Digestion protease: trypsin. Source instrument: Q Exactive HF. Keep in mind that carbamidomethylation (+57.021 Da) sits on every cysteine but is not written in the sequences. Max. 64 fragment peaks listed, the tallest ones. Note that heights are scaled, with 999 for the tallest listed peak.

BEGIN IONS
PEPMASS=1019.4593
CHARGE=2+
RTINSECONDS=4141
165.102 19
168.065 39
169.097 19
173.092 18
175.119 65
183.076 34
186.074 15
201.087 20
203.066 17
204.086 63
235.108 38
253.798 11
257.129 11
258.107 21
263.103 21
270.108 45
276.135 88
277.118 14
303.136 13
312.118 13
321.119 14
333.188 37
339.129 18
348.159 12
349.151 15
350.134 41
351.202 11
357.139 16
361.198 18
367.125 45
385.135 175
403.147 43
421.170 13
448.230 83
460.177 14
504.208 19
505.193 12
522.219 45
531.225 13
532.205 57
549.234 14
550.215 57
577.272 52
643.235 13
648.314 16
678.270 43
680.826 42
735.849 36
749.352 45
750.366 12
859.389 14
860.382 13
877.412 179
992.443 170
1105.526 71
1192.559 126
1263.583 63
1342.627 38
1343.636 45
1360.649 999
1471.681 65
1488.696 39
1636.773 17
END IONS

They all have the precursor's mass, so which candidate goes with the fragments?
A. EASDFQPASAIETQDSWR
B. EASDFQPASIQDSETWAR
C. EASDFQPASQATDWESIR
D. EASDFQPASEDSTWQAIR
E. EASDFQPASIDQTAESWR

Selected: E, EASDFQPASIDQTAESWR. Matched b and y ion counts: 13 for A, 13 for B, 11 for C, 11 for D and 18 for E.

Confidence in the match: 99%
Interpreted peaks:
- int. PA, 169.097
- a2, 173.092
- y1, 175.119
- b2-H2O, 183.076
- b2, 201.087
- int. SD, 203.066
- int. DF-CO, 235.108
- int. DF, 263.103
- b3-H2O, 270.108
- int. FQ, 276.135
- int. SDF, 350.134
- y2, 361.198
- b4-H2O, 385.135
- b4, 403.147
- int. ASDF, 421.170
- y3, 448.230
- a5, 522.219
- b5-H2O, 532.205
- b5, 550.215
- y4, 577.272
- y5, 648.314
- b6, 678.270
- y12^2, 680.826
- y13-H2O^2, 735.849
- y6, 749.352
- y7-NH3, 860.382
- y7, 877.412
- y8, 992.443
- y9, 1105.526
- y10, 1192.559
- y11, 1263.583
- y12-H2O, 1342.627
- y12-NH3, 1343.636
- y12, 1360.649
- y13-NH3, 1471.681
- y13, 1488.696